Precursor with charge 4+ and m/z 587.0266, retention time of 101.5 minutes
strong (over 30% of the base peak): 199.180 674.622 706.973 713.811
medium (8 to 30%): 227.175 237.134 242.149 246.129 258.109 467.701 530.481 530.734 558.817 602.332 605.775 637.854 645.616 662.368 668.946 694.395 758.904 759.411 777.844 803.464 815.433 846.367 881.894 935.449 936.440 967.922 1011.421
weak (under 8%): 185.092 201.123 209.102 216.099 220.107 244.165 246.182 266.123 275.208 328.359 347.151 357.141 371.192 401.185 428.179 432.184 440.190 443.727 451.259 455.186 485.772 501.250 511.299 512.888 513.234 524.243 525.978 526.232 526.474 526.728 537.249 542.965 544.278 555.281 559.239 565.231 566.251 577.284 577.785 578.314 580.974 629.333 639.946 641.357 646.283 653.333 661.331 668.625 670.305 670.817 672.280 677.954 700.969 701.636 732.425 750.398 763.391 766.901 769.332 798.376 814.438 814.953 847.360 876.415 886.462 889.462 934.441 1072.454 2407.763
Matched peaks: 246.129 -> y3^2 | 432.184 -> y6^2 | 467.701 -> y7^2 | 524.243 -> y8^2 | 605.775 -> y9^2 | 670.305 -> y10^2 | 713.811 -> y11^2 | 777.844 -> y12^2 | 846.367 -> y13^2 | 881.894 -> y14^2 | 967.922 -> y16^2 | 645.616 -> y16^3 | 1011.421 -> y17^2 | 674.622 -> y17^3 | 706.973 -> y18^3 | 530.481 -> y18^4 | 227.175 -> b2 | 769.332 -> y12-NH3^2 | 199.180 -> a2 | 185.092 -> PS internal | 209.102 -> AH internal | 216.099 -> QS internal | 266.123 -> HQ internal | 357.141 -> PSGD internal | 428.179 -> PSGDA internal | 530.734 -> y18^4 13C
Best match: IIPSGDAHQSEYIAPC[Carbamidomethyl]DC[Carbamidomethyl]RR, firm, 99%
Formula: C97H153N31O33S2
Monoisotopic mass: 2344.0688 Da
Precursor mass error: +3.6 ppm
Explained intensity: 53%
Bond coverage: 13 of 19
Source protein: Xaa-Pro aminopeptidase 1 (XPNPEP1, Q9NQW7)
Position in protein: 31-50
Organism: Homo sapiens
Observed mass: 2344.077 Da
Order not shown by the fragments: G5-D6, P15-D17, C18-R20

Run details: The sample originates from Homo sapiens. Experimental condition: material: cell lysate tryptic digest; method: 1D RP UHPLC-MS/MS, 480 min gradient. Fragmentation was carried out by HCD.